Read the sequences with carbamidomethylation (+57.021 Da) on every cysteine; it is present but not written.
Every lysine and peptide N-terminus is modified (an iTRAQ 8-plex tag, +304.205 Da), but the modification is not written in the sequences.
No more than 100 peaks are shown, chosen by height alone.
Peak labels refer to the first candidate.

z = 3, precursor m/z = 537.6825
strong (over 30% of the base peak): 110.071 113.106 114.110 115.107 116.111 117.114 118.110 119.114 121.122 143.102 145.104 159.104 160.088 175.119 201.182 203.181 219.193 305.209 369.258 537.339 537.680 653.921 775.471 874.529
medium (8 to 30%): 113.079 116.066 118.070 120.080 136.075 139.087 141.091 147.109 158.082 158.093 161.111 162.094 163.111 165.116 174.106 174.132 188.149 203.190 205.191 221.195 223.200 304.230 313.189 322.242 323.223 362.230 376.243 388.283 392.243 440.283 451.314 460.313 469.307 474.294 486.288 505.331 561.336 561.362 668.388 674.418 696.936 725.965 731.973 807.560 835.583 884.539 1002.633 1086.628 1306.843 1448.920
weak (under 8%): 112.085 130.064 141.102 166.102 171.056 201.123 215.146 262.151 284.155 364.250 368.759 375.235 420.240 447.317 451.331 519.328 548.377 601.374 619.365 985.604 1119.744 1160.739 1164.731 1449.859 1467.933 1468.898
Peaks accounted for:
* 112.09 = R-NH3 immonium
* 113.11 = reporter
* 114.11 = reporter
* 115.11 = reporter
* 116.11 = reporter
* 117.11 = reporter
* 118.11 = reporter
* 119.11 = reporter
* 121.12 = reporter
* 158.09 = y1-NH3+
* 175.12 = y1+
* 262.15 = y2+
* 369.26 = b1++
* 375.24 = y3+
* 460.31 = b3-H2O++
* 561.34 = y5+
* 674.42 = y6+
* 775.47 = y7+
* 874.53 = y8+
* 1119.74 = b5-H2O+
Interpretation: KVTLSVLSR (confident)
PTMs: only the fixed ones; Elemental formula: C58[13C]14H131N19[15N]2O19; Theoretical neutral mass: 1610.0340 Da; Precursor mass error: -5.2 ppm; Intensity explained: 36%; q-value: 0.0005; Measured neutral mass: 1610.026 Da

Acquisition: Taxonomy: Mus musculus. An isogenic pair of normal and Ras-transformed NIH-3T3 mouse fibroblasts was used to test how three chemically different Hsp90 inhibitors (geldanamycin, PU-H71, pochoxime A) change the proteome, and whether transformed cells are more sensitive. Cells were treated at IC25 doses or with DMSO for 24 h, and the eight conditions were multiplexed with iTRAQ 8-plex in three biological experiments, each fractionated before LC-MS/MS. The sample: material: cultured fibroblast cells; time: 24 h treatment; medium: DMEM with 10% fetal bovine serum; mixed in run: normal NIH-3T3 and Ras-transformed NIH-3T3 cells treated with vehicle (DMSO), geldanamycin, PU-H71 or pochoxime A. Enzymatic digestion was performed using trypsin. Tandem mass spectra were obtained on TripleTOF 5600.